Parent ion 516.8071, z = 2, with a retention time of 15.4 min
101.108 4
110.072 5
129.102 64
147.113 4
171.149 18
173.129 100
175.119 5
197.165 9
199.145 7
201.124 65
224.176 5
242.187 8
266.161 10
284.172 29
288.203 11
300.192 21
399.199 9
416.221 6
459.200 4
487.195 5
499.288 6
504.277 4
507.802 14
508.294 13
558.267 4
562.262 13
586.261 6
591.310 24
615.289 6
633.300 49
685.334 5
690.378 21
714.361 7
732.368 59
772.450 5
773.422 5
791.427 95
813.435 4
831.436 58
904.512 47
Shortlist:
1. KLTVSSELR 99%
Theoretical neutral mass: 1031.5975 Da | Share of listed intensity explained: 31% | Cleavages seen: 7 of 8 | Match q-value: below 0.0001 | From protein: Large ribosomal subunit protein bL34 (rpmH, F0RGH5) | Protein's organism: Cellulophaga lytica | Precursor neutral mass: 1031.600 Da
Assigned peaks: 175.12: y1 | 288.20: y2 | 504.28: y4 | 591.31: y5 | 690.38: y6 | 791.43: y7 | 904.51: y8 | 242.19: b2 | 773.42: y7-H2O | 224.18: b2-H2O | 101.11: a1 | 507.80: prec-H2O^2 | 508.29: prec-NH3^2
Further peaks fit a co-eluting peptide: SIVVAYDHK, 2+, precursor 516.28. Ions: 147.11: y1 | 201.12: b2 | 284.17: y2 | 300.19: b3 | 399.20: y3 | 562.26: y4 | 633.30: y5 | 732.37: y6 | 831.44: y7

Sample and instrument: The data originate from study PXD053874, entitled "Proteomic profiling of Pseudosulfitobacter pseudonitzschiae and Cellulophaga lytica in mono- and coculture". The study covers Cellulophaga lytica and Pseudosulfitobacter pseudonitzschiae. Proteins were subjected to digestion with trypsin. Data were collected with HCD fragmentation on Orbitrap Exploris 480.